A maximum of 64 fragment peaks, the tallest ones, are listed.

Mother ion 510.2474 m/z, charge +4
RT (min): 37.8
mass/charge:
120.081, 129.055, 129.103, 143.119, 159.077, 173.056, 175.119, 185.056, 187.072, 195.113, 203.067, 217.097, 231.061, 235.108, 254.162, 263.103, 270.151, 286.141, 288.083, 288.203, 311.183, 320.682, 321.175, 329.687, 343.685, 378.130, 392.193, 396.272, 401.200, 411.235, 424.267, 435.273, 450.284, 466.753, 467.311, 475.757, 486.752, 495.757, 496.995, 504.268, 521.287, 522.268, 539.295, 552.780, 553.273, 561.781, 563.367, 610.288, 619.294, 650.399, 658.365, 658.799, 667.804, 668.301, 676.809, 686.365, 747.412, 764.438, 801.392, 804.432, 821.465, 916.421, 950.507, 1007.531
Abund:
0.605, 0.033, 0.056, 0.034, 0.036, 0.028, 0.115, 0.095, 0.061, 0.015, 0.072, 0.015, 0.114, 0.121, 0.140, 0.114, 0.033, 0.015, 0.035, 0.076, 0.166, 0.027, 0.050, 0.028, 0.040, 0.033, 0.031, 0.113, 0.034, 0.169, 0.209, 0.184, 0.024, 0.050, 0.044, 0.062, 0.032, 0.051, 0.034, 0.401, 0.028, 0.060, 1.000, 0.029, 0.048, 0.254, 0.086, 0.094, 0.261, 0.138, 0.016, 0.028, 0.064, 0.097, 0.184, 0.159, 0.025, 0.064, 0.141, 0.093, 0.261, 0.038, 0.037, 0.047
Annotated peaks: y1 +R at 175.119; y2 +L at 288.203; y3 +F at 435.273; y4 +K at 563.367; y5 +S at 650.399; y6 +N at 764.438; y7 +G at 821.465; y7^2 at 411.235; y8 +E at 950.507; y8^2 at 475.757; y9 +G at 1007.531; y9^2 at 504.268; y10^2 +D at 561.781; y11^2 +D at 619.294; y12^2 +D at 676.809; b2 +RP at 254.162; b3 +G at 311.183; b4 +L at 424.267; b5 +D at 539.295; b5^2 at 270.151; b6 +F at 686.365; b6^2 at 343.685; b7 +D at 801.392; b7^2 at 401.200; b8 +D at 916.421; y6-NH3 at 747.412; y7-NH3 at 804.432; y8-H2O^2 at 466.753; y9-NH3^2 at 495.757; y10-H2O^2 at 552.780; y10-NH3^2 at 553.273; y11-H2O^2 at 610.288; y12-H2O^2 at 667.804; y12-NH3^2 at 668.301; b5-H2O at 521.287; b5-NH3 at 522.268; b7-H2O^2 at 392.193; a4 at 396.272; a6 at 658.365; int. GE-CO at 159.077; int. DG at 173.056; int. GE at 187.072; int. DD-CO at 203.067; int. DD at 231.061; int. DF-CO at 235.108; int. DF at 263.103; int. GLD at 286.141; int. DDG at 288.083; int. DFD at 378.130; Imm-F at 120.081
Peptide: RPGLDFDDDGEGNSKFLR (confidence 99%)
Mods: none; Theoretical neutral mass: 2036.9552 Da; Precursor error: +2.6 ppm; Source protein: Aryl hydrocarbon receptor nuclear translocator (ARNT, P27540); Location: 44-61; Species: Homo sapiens

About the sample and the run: Sample origin: Homo sapiens. The protease used was trypsin. Fragmentation was done with HCD.